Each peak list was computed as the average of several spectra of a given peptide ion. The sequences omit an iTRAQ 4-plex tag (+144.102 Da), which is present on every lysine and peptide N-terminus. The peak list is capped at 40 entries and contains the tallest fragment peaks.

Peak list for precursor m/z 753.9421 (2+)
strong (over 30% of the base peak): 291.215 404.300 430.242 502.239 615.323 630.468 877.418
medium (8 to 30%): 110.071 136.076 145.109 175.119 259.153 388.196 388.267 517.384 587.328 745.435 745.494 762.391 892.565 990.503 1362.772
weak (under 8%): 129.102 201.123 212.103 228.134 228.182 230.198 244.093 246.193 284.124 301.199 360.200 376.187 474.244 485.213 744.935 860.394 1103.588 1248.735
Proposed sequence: NENIFDLILK
Match probability: 0.99
Mods: only the fixed ones
Elemental formula: C64[13C]6H115N15[15N]2O19
Monoisotopic mass: 1505.8697 Da
Share of listed intensity explained: 79%
Bonds covered: 9 of 9
Residues whose order the peaks leave open: none
Peak labels: 291.215 -> y1; 404.300 -> y2; 502.239 -> b3; 615.323 -> b4; 877.418 -> b6; 630.468 -> y4; 892.565 -> y6; 145.109 -> intact tag; 517.384 -> y3; 587.328 -> a4; 990.503 -> b7; 259.153 -> b1; 745.435 -> prec-NH3(2+); 745.494 -> y5; 388.196 -> b2; 762.391 -> b5; 1103.588 -> b8; 485.213 -> b3-NH3; 360.200 -> a2; 376.187 -> int IFD; 1248.735 -> y9; 744.935 -> prec-H2O(2+); 474.244 -> a3; 228.134 -> int NI; 860.394 -> b6-NH3; 244.093 -> int EN

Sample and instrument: Source organism: Plasmodium falciparum. Fragmentation type: HCD.